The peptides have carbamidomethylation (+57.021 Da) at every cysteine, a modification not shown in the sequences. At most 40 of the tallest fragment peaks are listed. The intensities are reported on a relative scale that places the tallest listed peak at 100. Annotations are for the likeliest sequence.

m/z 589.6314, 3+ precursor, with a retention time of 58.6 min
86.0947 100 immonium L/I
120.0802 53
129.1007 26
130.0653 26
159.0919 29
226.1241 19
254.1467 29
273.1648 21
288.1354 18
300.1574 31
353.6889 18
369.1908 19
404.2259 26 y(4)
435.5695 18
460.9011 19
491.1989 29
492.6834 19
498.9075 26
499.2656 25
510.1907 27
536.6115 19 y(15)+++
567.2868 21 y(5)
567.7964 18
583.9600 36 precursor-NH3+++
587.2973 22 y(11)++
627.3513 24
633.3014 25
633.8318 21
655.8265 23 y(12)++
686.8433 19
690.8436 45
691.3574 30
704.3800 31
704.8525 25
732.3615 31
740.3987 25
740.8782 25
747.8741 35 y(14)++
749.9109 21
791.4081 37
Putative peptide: (fo)-MLSPHILGEGHYGTAR - 35%
Measured neutral mass: 1765.872 Da

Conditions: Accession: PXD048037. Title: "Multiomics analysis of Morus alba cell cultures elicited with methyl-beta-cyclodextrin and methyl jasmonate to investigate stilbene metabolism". The sample originates from Morus alba. enzyme=trypsin. The fragmentation method was CID, and the measurements were made on 6550 iFunnel Q-TOF LC/MS.